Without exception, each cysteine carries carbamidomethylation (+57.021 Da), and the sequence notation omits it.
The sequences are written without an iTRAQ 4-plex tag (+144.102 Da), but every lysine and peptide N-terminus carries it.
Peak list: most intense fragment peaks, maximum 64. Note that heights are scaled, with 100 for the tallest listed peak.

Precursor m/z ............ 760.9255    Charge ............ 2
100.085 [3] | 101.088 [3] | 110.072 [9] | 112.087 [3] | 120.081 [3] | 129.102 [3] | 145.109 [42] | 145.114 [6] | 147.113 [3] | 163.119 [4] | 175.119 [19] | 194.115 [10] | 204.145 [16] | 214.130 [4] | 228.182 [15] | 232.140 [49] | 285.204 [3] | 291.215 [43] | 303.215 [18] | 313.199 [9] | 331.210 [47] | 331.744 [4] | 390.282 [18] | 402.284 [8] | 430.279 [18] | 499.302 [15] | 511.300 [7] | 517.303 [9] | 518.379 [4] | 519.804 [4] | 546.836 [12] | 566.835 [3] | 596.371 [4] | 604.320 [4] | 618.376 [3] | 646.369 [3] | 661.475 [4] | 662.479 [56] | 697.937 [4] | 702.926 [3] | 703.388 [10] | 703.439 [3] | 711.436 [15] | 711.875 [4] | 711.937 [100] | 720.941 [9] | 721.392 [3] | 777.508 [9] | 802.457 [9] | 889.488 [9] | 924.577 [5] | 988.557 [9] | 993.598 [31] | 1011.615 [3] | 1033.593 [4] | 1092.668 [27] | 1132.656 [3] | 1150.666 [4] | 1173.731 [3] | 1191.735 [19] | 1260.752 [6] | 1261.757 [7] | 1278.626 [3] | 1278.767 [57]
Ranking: {"SVVS[Phospho]FDKVK": "99%"}
Chemical formula: C58[13C]9H114N14[15N]3O20P; Calculated mass: 1519.8377 Da; Observed mass: 1519.836 Da; Order not fixed by the main ion series: none
Assigned peaks:
100.085 [3] [unknown] | 101.088 [3] [unknown] | 110.072 [9] [unknown] | 112.087 [3] [unknown] | 120.081 [3] [F immonium] | 129.102 [3] [unknown] | 145.109 [42] [tag ion] | 145.114 [6] [unknown] | 147.113 [3] [unknown] | 163.119 [4] [unknown] | 175.119 [19] [unknown] | 194.115 [10] [unknown] | 204.145 [16] [a1] | 214.130 [4] [unknown] | 228.182 [15] [unknown] | 232.140 [49] [b1] | 285.204 [3] [unknown] | 291.215 [43] [y1] | 303.215 [18] [a2] | 313.199 [9] [b2-H2O] | 331.210 [47] [b2] | 331.744 [4] [unknown] | 390.282 [18] [y2] | 402.284 [8] [a3] | 430.279 [18] [b3] | 499.302 [15] [b4-H3PO4] | 511.300 [7] [unknown] | 517.303 [9] [b7-H3PO4^2+] | 518.379 [4] [unknown] | 519.804 [4] [unknown] | 546.836 [12] [y7-H3PO4^2+] | 566.835 [3] [b8-H3PO4^2+] | 596.371 [4] [y8-H3PO4^2+] | 604.320 [4] [unknown] | 618.376 [3] [unknown] | 646.369 [3] [b5-H3PO4] | 661.475 [4] [unknown] | 662.479 [56] [y3] | 697.937 [4] [unknown] | 702.926 [3] [unknown] | 703.388 [10] [unknown] | 703.439 [3] [unknown] | 711.436 [15] [unknown] | 711.875 [4] [unknown] | 711.937 [100] [parent-H3PO4^2+] | 720.941 [9] [unknown] | 721.392 [3] [unknown] | 777.508 [9] [y4] | 802.457 [9] [unknown] | 889.488 [9] [unknown] | 924.577 [5] [y5] | 988.557 [9] [unknown] | 993.598 [31] [y6-H3PO4] | 1011.615 [3] [unknown] | 1033.593 [4] [b7-H3PO4] | 1092.668 [27] [y7-H3PO4] | 1132.656 [3] [b8-H3PO4] | 1150.666 [4] [unknown] | 1173.731 [3] [unknown] | 1191.735 [19] [y8-H3PO4] | 1260.752 [6] [unknown] | 1261.757 [7] [unknown] | 1278.626 [3] [unknown] | 1278.767 [57] [unknown]

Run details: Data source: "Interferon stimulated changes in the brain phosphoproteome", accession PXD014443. Material from Mus musculus was analysed. The protein sample was treated with trypsin for digestion. Analysis was carried out on Q Exactive.